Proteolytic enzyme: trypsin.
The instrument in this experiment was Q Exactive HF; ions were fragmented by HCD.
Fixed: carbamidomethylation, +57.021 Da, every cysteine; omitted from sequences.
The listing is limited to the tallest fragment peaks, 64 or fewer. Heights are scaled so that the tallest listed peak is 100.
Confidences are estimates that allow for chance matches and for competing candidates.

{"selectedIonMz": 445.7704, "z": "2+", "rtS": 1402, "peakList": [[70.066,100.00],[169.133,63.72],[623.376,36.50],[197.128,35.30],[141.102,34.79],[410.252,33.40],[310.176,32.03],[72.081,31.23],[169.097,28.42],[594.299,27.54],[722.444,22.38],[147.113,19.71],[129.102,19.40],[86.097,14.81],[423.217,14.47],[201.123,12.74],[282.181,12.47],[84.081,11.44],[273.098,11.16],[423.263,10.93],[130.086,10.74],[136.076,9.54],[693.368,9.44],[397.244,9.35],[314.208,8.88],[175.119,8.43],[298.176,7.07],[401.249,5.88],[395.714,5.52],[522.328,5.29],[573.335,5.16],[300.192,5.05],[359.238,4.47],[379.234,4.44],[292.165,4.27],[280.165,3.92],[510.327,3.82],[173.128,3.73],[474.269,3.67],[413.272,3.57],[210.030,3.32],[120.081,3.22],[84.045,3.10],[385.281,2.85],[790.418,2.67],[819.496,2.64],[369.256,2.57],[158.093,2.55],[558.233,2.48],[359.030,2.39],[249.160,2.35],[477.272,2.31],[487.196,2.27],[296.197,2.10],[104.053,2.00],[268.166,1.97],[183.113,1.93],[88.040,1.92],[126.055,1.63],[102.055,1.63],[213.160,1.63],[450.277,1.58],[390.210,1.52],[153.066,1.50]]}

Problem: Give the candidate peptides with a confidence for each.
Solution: {"APVTVIYK": "high"}

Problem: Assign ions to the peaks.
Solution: 70.066 (imm P), 169.133 (internal PV-CO), 623.376 (y5), 197.128 (internal PV), 141.102 (a2), 410.252 (y7++), 310.176 (y2), 72.081 (imm V), 169.097 (b2), 722.444 (y6), 147.113 (y1), 129.102 (y1-H2O), 86.097 (imm L/I), 201.123 (internal VT), 282.181 (internal VTV-H2O), 84.081 (imm K-NH3), 423.263 (y3), 130.086 (y1-NH3), 136.076 (imm Y), 397.244 (internal PVTV), 314.208 (internal TVI), 298.176 (internal PVT), 401.249 (y7-H2O++), 522.328 (y4), 300.192 (internal VTV), 292.165 (y2-H2O), 280.165 (internal PVT-H2O), 510.327 (internal PVTVI), 173.128 (internal VT-CO), 413.272 (internal VTVI), 819.496 (y7), 477.272 (internal TVIY), 296.197 (internal TVI-H2O), 268.166 (b3), 183.113 (internal VT-H2O), 213.160 (internal VI)

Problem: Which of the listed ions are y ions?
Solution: y1, y2, y3, y4, y5, y6 and y7.

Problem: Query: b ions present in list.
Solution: b2 and b3.

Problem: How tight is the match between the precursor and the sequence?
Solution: The m/z should be 445.7709 in theory, so the error is -1.2 ppm.